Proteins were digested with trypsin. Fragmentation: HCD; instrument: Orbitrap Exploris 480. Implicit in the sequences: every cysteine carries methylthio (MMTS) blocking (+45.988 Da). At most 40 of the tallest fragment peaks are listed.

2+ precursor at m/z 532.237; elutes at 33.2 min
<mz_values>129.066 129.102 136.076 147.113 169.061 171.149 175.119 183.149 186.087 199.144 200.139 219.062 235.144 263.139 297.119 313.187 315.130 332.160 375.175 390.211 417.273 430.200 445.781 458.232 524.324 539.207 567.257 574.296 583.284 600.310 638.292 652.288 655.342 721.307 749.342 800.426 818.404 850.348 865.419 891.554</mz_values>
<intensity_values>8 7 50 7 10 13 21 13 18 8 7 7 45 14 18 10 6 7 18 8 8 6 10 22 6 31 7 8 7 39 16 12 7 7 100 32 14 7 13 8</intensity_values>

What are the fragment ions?
y1 = 175.119; y3 = 390.211; y4 = 539.207; y5 = 652.288; y6 = 749.342; y6++ = 375.175; b3 = 315.130; y7-H2O++ = 430.200; b2-H2O = 169.061; b3-H2O = 297.119

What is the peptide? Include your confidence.
EGQPICSQR
P(correct): 99%

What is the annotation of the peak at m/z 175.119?
Peak at m/z 175.119, assigned y1: the last residue (R), charge 1+.

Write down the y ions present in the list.
y1, y3, y4, y5 and y6.